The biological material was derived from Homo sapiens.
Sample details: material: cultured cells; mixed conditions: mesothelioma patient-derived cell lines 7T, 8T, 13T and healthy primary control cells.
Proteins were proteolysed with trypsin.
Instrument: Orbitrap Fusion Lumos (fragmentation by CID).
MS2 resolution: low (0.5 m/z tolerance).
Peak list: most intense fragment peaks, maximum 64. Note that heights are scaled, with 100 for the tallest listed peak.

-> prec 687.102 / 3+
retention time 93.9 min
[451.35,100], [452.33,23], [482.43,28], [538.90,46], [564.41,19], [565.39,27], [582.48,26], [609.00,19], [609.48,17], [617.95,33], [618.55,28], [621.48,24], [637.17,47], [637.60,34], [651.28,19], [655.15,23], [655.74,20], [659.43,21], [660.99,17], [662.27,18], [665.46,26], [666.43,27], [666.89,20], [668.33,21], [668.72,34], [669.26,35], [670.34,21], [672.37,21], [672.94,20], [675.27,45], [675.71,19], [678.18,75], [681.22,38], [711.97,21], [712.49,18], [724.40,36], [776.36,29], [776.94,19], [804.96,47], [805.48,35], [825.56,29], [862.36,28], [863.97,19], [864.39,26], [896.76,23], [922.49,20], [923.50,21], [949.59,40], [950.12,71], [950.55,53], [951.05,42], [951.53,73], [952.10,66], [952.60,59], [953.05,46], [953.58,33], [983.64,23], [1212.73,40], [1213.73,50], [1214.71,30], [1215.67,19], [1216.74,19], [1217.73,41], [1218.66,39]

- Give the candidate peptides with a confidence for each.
  (+304.21)-K(+304.21)LLLSATSGEK(+304.21), near certain

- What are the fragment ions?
  451.35: y1
452.33: y1 isotope
482.43: b3++
538.90: b4++
582.48: b5++
609.00: b6-H2O++
617.95: b6++
637.17: y3
659.43: b7-H2O++
662.27: y10++
668.72: b7++
681.22: precursor-H2O+++
711.97: b8++
724.40: y4
804.96: b10++
825.56: y5
983.64: y7

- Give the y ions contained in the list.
  y1, y3, y4, y5, y7 and y10.

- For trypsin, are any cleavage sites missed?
  The chain stayed uncut after K1, which makes 1.

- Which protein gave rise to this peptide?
  RNA-binding protein 28 (RBM28, Q9NW13), residues 505 to 515.

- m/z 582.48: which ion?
  Peak m/z 582.48 -> b5++: the first 5 residues (KLLLS), charge 2+.